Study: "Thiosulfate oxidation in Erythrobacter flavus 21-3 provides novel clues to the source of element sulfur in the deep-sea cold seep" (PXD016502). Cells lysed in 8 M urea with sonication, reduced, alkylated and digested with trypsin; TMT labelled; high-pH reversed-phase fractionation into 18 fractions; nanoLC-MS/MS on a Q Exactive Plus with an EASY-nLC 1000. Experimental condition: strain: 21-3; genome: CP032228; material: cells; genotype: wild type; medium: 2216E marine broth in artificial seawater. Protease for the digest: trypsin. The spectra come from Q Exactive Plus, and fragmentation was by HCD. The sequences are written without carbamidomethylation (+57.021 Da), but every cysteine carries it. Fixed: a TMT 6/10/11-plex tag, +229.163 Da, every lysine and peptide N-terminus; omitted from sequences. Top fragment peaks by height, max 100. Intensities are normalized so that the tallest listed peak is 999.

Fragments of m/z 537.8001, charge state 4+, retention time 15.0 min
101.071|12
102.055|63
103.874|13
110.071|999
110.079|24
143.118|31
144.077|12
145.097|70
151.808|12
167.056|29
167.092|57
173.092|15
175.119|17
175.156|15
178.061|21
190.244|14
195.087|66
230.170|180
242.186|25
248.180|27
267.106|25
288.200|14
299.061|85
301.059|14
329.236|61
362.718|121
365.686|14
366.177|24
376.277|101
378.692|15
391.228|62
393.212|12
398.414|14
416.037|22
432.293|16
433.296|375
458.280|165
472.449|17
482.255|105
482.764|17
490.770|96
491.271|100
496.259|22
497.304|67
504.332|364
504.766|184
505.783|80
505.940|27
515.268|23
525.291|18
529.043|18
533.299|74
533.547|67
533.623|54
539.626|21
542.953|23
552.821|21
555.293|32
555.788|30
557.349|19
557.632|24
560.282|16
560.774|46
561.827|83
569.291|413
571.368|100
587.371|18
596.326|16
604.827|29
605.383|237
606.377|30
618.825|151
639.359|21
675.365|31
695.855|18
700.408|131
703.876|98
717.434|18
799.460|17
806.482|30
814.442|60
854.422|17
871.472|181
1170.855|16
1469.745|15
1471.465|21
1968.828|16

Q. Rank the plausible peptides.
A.
1) VELENGHEVLGHTAGK 99%

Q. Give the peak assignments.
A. y1 at 376.277 | y2 at 433.296 | y3 at 504.332 | y4 at 605.383 | y6 at 799.460 | y10(2+) at 639.359 | b1 at 329.236 | b2 at 458.280 | b3 at 571.368 | b4 at 700.408 | b5 at 814.442 | b6 at 871.472 | b7(2+) at 504.766 | b8(2+) at 569.291 | b9(2+) at 618.825 | b10(2+) at 675.365 | b11(2+) at 703.876 | b12(3+) at 515.268 | y4-H2O at 587.371 | y5-H2O(2+) at 362.718 | y6-H2O(2+) at 391.228 | y8-H2O(2+) at 497.304 | y9-H2O(2+) at 561.827 | b7-NH3(2+) at 496.259 | b8-H2O(2+) at 560.282 | b8-NH3(2+) at 560.774 | precursor-H2O(4+) at 533.299 | precursor-NH3(4+) at 533.547 | int TA-CO at 145.097 | int GH-CO at 167.092 | int TA at 173.092 | int GH at 195.087 | int HE at 267.106 | int HEV at 366.177 | imm. E at 102.055 | imm. H at 110.071 | cleaved tag at 230.170

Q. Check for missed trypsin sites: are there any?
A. No missed cleavages.